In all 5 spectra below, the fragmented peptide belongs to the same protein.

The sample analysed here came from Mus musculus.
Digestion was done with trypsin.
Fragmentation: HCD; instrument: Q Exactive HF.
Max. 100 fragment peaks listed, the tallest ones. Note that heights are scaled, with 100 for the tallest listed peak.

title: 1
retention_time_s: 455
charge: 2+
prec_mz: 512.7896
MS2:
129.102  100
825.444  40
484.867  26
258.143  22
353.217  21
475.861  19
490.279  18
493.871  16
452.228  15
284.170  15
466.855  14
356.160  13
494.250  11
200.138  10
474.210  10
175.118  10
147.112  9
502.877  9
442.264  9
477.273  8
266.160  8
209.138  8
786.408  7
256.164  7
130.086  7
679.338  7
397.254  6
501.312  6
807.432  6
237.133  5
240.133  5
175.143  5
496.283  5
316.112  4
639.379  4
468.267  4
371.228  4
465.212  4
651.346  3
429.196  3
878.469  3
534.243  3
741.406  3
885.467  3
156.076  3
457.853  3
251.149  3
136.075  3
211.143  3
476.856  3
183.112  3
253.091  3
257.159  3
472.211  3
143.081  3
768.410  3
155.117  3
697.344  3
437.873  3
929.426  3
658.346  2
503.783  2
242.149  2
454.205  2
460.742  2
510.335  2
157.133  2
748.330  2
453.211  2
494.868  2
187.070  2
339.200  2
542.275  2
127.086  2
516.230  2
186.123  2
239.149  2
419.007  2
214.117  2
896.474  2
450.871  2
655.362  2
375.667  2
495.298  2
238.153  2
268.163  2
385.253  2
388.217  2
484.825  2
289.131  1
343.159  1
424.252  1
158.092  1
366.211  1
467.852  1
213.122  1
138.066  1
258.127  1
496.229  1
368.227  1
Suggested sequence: AKGEEILHK, 99%
Annotated peaks: 129.10 [y1-H2O]; 130.09 [y1-NH3]; 147.11 [y1]; 183.11 [b2-NH3]; 200.14 [b2]; 239.15 [b3-H2O]; 240.13 [b3-NH3]; 257.16 [b3]; 258.13 [b5++]; 266.16 [y2-H2O]; 284.17 [y2]; 316.11 [internal GEE]; 397.25 [y3]; 429.20 [internal GEEI]; 468.27 [y8-H2O++]; 477.27 [y8++]; 503.78 [precursor-H2O++]; 510.34 [y4]; 639.38 [y5]; 741.41 [b7]; 807.43 [y7-H2O]; 825.44 [y7]; 878.47 [b8]

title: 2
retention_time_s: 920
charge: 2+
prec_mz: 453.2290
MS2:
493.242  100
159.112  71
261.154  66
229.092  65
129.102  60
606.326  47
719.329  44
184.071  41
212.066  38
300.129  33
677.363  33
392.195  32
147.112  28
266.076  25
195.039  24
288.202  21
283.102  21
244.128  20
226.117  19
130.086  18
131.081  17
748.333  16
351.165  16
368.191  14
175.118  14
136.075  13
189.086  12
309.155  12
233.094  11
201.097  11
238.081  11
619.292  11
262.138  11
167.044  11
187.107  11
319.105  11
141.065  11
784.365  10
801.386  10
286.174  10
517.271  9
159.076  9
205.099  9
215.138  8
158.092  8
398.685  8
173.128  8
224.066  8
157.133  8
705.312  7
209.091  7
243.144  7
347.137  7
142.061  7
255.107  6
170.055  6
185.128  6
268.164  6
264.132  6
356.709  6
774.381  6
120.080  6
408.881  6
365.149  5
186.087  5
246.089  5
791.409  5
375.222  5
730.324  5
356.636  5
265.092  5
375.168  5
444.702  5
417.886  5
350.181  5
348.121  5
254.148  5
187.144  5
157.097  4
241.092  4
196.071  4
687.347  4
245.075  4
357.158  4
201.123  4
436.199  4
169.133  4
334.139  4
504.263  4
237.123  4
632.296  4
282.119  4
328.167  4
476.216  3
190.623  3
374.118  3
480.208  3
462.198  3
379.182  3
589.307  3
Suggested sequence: NNAITMNK, 99%
Annotated peaks: 129.10 [y1-H2O]; 130.09 [y1-NH3]; 147.11 [y1]; 201.10 [a2]; 212.07 [b2-NH3]; 229.09 [b2]; 243.14 [y2-H2O]; 244.13 [y2-NH3]; 261.15 [y2]; 268.16 [internal AIT-H2O]; 282.12 [b3-H2O]; 283.10 [b3-NH3]; 286.17 [internal AIT]; 300.13 [b3]; 347.14 [internal TMN]; 375.17 [y3-NH3]; 392.20 [y3]; 476.22 [y4-NH3]; 493.24 [y4]; 606.33 [y5]; 677.36 [y6]; 774.38 [y7-NH3]; 791.41 [y7]

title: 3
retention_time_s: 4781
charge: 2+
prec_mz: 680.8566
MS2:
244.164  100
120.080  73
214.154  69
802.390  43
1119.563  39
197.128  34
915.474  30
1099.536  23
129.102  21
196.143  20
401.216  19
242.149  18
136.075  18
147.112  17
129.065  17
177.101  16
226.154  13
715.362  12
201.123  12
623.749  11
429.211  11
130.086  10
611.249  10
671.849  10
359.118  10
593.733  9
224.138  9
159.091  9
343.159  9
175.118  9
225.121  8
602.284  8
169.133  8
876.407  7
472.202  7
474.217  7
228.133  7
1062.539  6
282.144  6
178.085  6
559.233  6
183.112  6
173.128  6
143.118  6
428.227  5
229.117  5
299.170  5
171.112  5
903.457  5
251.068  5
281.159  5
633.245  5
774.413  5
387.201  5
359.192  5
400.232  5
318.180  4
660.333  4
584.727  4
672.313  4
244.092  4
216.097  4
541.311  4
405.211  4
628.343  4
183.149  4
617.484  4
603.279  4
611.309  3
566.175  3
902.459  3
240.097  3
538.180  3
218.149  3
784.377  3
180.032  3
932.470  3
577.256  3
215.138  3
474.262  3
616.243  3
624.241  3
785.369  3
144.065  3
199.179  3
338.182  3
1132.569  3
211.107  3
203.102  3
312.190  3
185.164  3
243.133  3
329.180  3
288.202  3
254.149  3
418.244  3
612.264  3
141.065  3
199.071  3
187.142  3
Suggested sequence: QIGFLSLQDDPK, 99%
Annotated peaks: 120.08 [immonium F]; 129.10 [y1-H2O]; 130.09 [y1-NH3]; 143.12 [internal IG-CO]; 147.11 [y1]; 171.11 [internal IG]; 173.13 [internal LS-CO]; 183.11 [internal LS-H2O]; 201.12 [internal LS]; 214.15 [a2]; 216.10 [internal QD-CO]; 224.14 [b2-H2O]; 225.12 [b2-NH3]; 226.15 [y2-H2O]; 242.15 [b2]; 244.09 [internal QD]; 244.16 [y2]; 281.16 [b3-H2O]; 282.14 [b3-NH3]; 299.17 [b3]; 318.18 [internal IGF]; 329.18 [internal SLQ]; 359.12 [internal QDD]; 359.19 [y3]; 405.21 [internal GFLS]; 428.23 [b4-H2O]; 429.21 [b4-NH3]; 472.20 [internal LQDD]; 474.22 [y4]; 541.31 [b5-H2O]; 628.34 [b6-H2O]; 671.85 [precursor-H2O++]; 715.36 [y6]; 784.38 [y7-H2O]; 785.37 [y7-NH3]; 802.39 [y7]; 915.47 [y8]; 1062.54 [y9]; 1099.54 [b10-H2O]; 1119.56 [y10]

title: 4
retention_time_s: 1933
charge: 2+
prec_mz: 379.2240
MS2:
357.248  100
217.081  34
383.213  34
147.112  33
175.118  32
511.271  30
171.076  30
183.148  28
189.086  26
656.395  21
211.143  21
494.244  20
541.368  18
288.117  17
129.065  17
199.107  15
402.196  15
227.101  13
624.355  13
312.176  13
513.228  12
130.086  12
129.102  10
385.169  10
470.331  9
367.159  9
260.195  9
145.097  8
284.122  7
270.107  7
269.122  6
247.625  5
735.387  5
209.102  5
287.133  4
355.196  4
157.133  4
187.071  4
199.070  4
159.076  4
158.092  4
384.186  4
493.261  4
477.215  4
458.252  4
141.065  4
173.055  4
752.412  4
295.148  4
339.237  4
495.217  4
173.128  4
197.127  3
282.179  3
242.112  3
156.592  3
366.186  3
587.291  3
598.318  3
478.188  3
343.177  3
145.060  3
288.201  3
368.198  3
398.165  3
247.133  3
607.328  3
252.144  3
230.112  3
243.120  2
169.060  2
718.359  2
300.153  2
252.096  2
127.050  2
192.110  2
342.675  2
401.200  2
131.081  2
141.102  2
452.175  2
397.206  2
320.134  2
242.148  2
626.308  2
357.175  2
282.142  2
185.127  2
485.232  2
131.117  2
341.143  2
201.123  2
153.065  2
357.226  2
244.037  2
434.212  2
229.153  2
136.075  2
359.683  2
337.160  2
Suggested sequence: TDAIPIK, 99%
Annotated peaks: 129.10 [y1-H2O]; 130.09 [y1-NH3]; 147.11 [y1]; 189.09 [a2]; 199.07 [b2-H2O]; 217.08 [b2]; 260.20 [y2]; 270.11 [b3-H2O]; 282.18 [internal AIP]; 288.12 [b3]; 300.15 [internal DAI]; 339.24 [y3-H2O]; 357.25 [y3]; 397.21 [internal DAIP]; 401.20 [b4]; 470.33 [y4]; 541.37 [y5]; 656.40 [y6]

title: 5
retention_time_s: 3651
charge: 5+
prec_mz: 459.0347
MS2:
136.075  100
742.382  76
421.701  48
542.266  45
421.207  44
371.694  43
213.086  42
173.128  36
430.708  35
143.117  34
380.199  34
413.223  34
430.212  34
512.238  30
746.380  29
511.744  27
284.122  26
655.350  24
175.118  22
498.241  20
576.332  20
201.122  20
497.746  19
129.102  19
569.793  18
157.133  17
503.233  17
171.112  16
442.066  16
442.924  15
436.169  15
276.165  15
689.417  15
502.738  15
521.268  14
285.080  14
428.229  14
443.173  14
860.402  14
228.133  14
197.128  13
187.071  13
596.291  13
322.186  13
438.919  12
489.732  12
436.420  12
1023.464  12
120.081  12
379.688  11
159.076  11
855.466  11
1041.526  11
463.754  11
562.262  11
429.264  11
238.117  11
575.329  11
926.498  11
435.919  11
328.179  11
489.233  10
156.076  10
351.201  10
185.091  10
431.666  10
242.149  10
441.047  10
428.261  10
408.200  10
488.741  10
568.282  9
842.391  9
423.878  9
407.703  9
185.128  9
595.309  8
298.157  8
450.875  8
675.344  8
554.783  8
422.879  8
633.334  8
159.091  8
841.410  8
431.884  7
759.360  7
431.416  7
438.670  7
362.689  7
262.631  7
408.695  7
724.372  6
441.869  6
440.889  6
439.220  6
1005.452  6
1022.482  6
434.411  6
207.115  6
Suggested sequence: QPLHHYTYLPDALSLEHTR, 99%
Annotated peaks: 136.08 [immonium Y]; 157.13 [internal AL-CO]; 159.08 [internal DA-CO]; 173.13 [internal LS-CO]; 175.12 [y1]; 185.09 [internal PD-CO]; 185.13 [internal AL]; 187.07 [internal DA]; 201.12 [internal LS]; 207.12 [y3++]; 213.09 [internal PD]; 262.63 [y4-H2O++]; 276.17 [y2]; 284.12 [internal PDA]; 298.16 [b5-H2O++]; 328.18 [y5++]; 362.69 [y6-H2O++]; 371.69 [y6++]; 379.69 [b6-H2O++]; 380.20 [y10+++]; 413.22 [y3]; 430.21 [b7-H2O++]; 430.71 [b7-NH3++]; 439.22 [b7++]; 463.75 [y8++]; 489.23 [internal YLPD]; 511.74 [b8-H2O++]; 512.24 [b8-NH3++]; 521.27 [y9++]; 542.27 [y4]; 568.28 [b9-H2O++]; 569.79 [y10++]; 595.31 [b5-H2O]; 596.29 [b5-NH3]; 655.35 [y5]; 724.37 [y6-H2O]; 742.38 [y6]; 759.36 [b6-NH3]; 855.47 [y7]; 860.40 [b7-NH3]; 926.50 [y8]; 1022.48 [b8-H2O]; 1023.46 [b8-NH3]; 1041.53 [y9]

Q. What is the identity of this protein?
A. Nebulin (Neb, A0A571BF58).